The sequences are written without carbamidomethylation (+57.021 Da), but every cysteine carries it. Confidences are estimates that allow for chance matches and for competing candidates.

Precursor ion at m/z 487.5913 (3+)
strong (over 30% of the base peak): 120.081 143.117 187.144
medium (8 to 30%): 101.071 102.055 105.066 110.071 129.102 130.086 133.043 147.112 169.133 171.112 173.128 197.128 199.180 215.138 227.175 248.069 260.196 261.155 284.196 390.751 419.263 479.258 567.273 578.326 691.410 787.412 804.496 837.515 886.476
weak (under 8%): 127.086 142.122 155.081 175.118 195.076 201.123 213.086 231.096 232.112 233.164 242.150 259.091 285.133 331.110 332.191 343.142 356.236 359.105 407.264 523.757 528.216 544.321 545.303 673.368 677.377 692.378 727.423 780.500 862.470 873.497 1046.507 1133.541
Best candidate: TLLSCVNEHFLK
Estimated confidence: 99%
Calculated monoisotopic mass: 1459.7493 Da; Intensity explained: 56%; Bonds covered: 10 of 11; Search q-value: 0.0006; Peptide ends: one end was not made by the enzyme; Residues whose order the peaks leave open: T1-L2
Ions assigned: imm. E 102.055 | imm. H 110.071 | imm. F 120.081 | y1-H2O 129.102 | y1-NH3 130.086 | imm. C(cam) 133.043 | y1 147.112 | internal-LS-CO 173.128 | a2 187.144 | b2-H2O 197.128 | internal-LL-CO 199.180 | internal-LS 201.123 | b2 215.138 | internal-LL 227.175 | internal-SC 248.069 | y2 260.196 | internal-HF 285.133 | y3 407.264 | y8++ 523.757 | internal-NEHF 528.216 | y4 544.321 | y9++ 567.273 | y5 673.368 | y6 787.412 | y7 886.476 | y8 1046.507 | y9 1133.541

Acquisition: The sample was obtained from Mus musculus. Conditions of this sample: genotype: wild type. Protease for the digest: trypsin. Measured on Q Exactive Plus (HCD).